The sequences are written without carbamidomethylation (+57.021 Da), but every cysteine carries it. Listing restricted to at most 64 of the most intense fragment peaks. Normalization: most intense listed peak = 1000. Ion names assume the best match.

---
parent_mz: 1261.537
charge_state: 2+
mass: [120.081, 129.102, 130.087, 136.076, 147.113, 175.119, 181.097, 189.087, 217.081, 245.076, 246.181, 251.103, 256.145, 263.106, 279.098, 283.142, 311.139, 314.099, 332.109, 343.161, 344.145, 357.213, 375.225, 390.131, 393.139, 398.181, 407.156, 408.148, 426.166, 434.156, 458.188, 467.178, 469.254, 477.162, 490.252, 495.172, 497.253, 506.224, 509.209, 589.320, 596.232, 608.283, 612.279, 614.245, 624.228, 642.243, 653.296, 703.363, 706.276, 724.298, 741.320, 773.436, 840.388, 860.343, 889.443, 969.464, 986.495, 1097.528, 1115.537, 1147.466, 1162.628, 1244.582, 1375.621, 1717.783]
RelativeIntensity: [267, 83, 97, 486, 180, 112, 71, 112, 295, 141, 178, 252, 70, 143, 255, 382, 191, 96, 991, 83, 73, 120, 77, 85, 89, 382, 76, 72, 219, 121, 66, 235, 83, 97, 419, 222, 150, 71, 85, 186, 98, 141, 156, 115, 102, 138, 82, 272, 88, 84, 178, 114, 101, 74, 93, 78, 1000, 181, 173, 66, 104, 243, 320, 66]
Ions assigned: y1+ at 147.11; y2+ at 246.18; y3+ at 375.23; y4+ at 490.25; y5+ at 589.32; y6+ at 703.36; y7+ at 889.44; y8+ at 986.50; y9+ at 1115.54; y10+ at 1244.58; y11+ at 1375.62; y14+ at 1717.78; b2+ at 217.08; b3+ at 332.11; b4+ at 495.17; b5+ at 642.24; b9+ at 1147.47; y1-H2O+ at 129.10; y1-NH3+ at 130.09; y3-H2O+ at 357.21; y8-NH3+ at 969.46; y9-H2O+ at 1097.53; b3-H2O+ at 314.10; b4-H2O+ at 477.16; b5-H2O+ at 624.23; a2+ at 189.09; a4+ at 467.18; a5+ at 614.25; internal ED at 245.08; internal DY-CO at 251.10; internal DY at 279.10; internal YF-CO at 283.14; internal YF at 311.14; internal DNL at 343.16; internal VDE at 344.15; internal MEE at 390.13; internal YDN at 393.14; internal PWN at 398.18; internal DYF at 426.17; internal NVDE at 458.19; internal PWNV at 497.25; internal YDNL at 506.22; internal PWNVD at 612.28; internal PWNVDE at 741.32; Imm-F at 120.08; Imm-Y at 136.08
Proposed sequence: SEDYFYDNLMEEPWNVDEVK - 0.99
Theoretical neutral mass: 2521.0631 Da; From protein: SFRICE_027010 (SFRICE_027010, A0A2H1WSG9); Residues: 661-680; Measured neutral mass: 2521.059 Da

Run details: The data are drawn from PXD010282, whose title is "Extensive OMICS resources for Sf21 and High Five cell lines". Species in the dataset: Spodoptera frugiperda and Trichoplusia ni. Sample conditions: strain: Sf21; material: cells; extract: tryptic peptides, high pH reversed-phase prefractionated; method: MaxQuant Andromeda peak list, HCD FTMS. The digesting enzyme was trypsin. Note that fragments of known charge are reported as if singly charged.